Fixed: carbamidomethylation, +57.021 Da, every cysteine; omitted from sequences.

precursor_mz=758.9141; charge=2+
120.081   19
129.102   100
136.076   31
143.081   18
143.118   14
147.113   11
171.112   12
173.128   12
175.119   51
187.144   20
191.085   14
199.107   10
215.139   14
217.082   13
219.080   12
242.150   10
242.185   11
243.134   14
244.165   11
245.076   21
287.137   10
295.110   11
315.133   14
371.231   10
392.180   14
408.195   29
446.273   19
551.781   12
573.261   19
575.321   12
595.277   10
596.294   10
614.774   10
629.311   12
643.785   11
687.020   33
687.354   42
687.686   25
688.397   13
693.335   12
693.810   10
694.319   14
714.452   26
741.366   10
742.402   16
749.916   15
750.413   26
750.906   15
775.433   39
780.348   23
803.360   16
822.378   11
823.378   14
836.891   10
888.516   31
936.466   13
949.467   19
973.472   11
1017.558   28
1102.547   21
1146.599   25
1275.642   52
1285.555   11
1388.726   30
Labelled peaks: 175.119 y1; 446.273 y4; 575.321 y5; 688.397 y6; 775.433 y7; 888.516 y8; 1017.558 y9; 1146.599 y10; 1275.642 y11; 1388.726 y12; 242.185 b2; 371.231 b3; 629.311 b5; 742.402 b6; 749.916 p-H2O++; 750.413 p-NH3++
What it could be:
1. KLEEELSLESIAR (0.99)
Chemical formula: C65H113N17O24 | Theoretical neutral mass: 1515.8144 Da | Error: -0.5 ppm | Explained intensity: 32% | Backbone bonds with an ion: 10 of 12 | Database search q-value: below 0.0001 | Precursor neutral mass: 1515.814 Da

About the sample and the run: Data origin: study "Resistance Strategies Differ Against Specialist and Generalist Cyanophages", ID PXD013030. Conditions of this sample: organism: Synechococcus; treatment: uninfected. Peptides were produced with trypsin as the protease. The instrument in this experiment was Q Exactive; ions were fragmented by HCD.